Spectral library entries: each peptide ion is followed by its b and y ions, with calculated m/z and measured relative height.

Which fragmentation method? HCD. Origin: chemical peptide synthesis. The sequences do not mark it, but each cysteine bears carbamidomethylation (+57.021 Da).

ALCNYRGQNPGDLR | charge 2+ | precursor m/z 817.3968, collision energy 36
175.119	209	y1
185.128	28	b2
288.203	999	y2
345.159	33	b3
459.202	8	b4
460.251	5	y4
557.304	109	y5
588.299	6	y10++
622.265	17	b5
645.321	8	y11++
671.347	37	y6
725.336	16	y12++
778.366	48	b6
799.406	8	y7
835.388	19	b7
856.427	110	y8
963.447	32	b8
1077.489	100	b9
1231.564	15	b11
1346.591	426	b12
1459.675	14	b13

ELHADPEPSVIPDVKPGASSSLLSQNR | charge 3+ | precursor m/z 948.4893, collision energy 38
175.119	96	y1
226.119	98	b4++
289.162	30	y2
380.193	541	b3
417.220	36	y3
445.206	15	b8++
451.230	122	b4
488.722	14	b9++
504.252	106	y4
538.256	22	b10++
566.257	373	b5
608.818	87	y12++
617.337	66	y5
663.310	27	b6
672.865	72	y13++
730.421	45	y6
792.352	179	b7
817.453	75	y7
828.439	26	y16++
884.981	18	y17++
904.485	77	y8
976.437	61	b9
991.517	120	y9
1026.558	11	y20++
1062.554	58	y10
1075.505	102	b10
1119.575	160	y11
1170.608	25	b23++
1188.589	63	b11
1216.628	999	y12
1344.723	92	y13
1357.709	40	y26++
1400.669	26	b13
1443.791	78	y14
1499.738	19	b14
1558.818	23	y15
1655.871	217	y16
1768.955	22	y17

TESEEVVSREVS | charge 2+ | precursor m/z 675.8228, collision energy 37
106.050	38	y1
205.118	38	y2
231.098	862	b2
318.130	162	b3
447.172	57	b4
490.262	129	y4
576.215	57	b5
577.294	539	y5
675.283	15	b6
676.362	900	y6
775.431	652	y7
904.473	560	y8
1017.485	65	b9
1033.516	287	y9
1120.548	999	y10
1146.527	120	b10
1249.591	27	y11

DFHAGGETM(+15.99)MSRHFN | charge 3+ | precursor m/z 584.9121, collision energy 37
133.061	602	y1
263.103	186	b2
280.129	224	y2
396.185	54	y6++
400.162	999	b3
417.188	116	y3
471.199	245	b4
520.226	49	y8++
528.220	63	b5
573.289	89	y4
585.242	132	b6
613.258	61	y10++
660.321	390	y5
668.774	100	b12++
714.284	230	b7
791.362	319	y6
815.332	115	b8
938.397	90	y7

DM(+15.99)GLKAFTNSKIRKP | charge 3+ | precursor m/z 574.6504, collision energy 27
116.071	272	y1
263.070	170	b2
320.091	115	b3
321.227	59	y5++
364.742	152	y6++
400.267	87	y3
421.764	81	y7++
433.175	64	b4
472.288	52	y8++
513.351	292	y4
545.822	62	y9++
581.341	253	y10++
641.446	101	y5
645.388	335	y11++
661.842	47	b12++
701.930	59	y12++
728.478	114	y6
730.441	999	y13++
779.376	53	b7
803.940	256	b14++
842.521	58	y7